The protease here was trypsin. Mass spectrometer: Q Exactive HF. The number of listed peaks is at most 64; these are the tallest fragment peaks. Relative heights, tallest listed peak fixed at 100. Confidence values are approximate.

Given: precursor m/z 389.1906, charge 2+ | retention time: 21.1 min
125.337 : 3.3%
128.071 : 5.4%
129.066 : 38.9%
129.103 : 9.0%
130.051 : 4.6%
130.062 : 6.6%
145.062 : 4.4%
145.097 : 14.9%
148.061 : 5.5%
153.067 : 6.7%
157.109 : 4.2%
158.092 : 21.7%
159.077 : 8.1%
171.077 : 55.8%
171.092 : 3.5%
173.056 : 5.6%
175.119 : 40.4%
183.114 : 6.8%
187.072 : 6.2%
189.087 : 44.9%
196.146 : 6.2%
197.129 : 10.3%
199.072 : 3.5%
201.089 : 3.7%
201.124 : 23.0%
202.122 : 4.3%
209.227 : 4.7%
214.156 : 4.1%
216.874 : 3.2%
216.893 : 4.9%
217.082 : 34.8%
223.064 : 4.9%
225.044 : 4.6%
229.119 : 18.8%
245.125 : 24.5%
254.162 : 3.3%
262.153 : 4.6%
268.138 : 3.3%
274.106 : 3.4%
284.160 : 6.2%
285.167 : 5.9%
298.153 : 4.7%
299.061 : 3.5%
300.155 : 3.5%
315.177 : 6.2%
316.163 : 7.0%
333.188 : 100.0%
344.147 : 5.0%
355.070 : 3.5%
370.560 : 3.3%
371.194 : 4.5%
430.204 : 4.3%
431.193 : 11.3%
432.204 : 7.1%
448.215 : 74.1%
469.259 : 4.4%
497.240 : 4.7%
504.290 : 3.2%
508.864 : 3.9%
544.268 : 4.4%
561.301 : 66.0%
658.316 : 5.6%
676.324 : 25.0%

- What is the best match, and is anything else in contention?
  {"TDLDASR": "99%"}

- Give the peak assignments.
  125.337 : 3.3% [?]
128.071 : 5.4% [?]
129.066 : 38.9% [?]
129.103 : 9.0% [?]
130.051 : 4.6% [?]
130.062 : 6.6% [?]
145.062 : 4.4% [?]
145.097 : 14.9% [?]
148.061 : 5.5% [?]
153.067 : 6.7% [?]
157.109 : 4.2% [y1-H2O+]
158.092 : 21.7% [y1-NH3+]
159.077 : 8.1% [AS internal]
171.077 : 55.8% [?]
171.092 : 3.5% [?]
173.056 : 5.6% [?]
175.119 : 40.4% [y1+]
183.114 : 6.8% [?]
187.072 : 6.2% [DA internal]
189.087 : 44.9% [a2+]
196.146 : 6.2% [?]
197.129 : 10.3% [?]
199.072 : 3.5% [b2-H2O+]
201.089 : 3.7% [?]
201.124 : 23.0% [DL-CO internal]
202.122 : 4.3% [?]
209.227 : 4.7% [?]
214.156 : 4.1% [?]
216.874 : 3.2% [?]
216.893 : 4.9% [?]
217.082 : 34.8% [b2+]
223.064 : 4.9% [?]
225.044 : 4.6% [?]
229.119 : 18.8% [DL internal]
245.125 : 24.5% [y2-NH3+]
254.162 : 3.3% [?]
262.153 : 4.6% [y2+]
268.138 : 3.3% [?]
274.106 : 3.4% [DAS internal]
284.160 : 6.2% [?]
285.167 : 5.9% [?]
298.153 : 4.7% [?]
299.061 : 3.5% [?]
300.155 : 3.5% [LDA internal]
315.177 : 6.2% [y3-H2O+]
316.163 : 7.0% [y3-NH3+]
333.188 : 100.0% [y3+]
344.147 : 5.0% [DLD internal]
355.070 : 3.5% [?]
370.560 : 3.3% [?]
371.194 : 4.5% [?]
430.204 : 4.3% [y4-H2O+]
431.193 : 11.3% [y4-NH3+]
432.204 : 7.1% [?]
448.215 : 74.1% [y4+]
469.259 : 4.4% [?]
497.240 : 4.7% [?]
504.290 : 3.2% [?]
508.864 : 3.9% [?]
544.268 : 4.4% [y5-NH3+]
561.301 : 66.0% [y5+]
658.316 : 5.6% [y6-H2O+]
676.324 : 25.0% [y6+]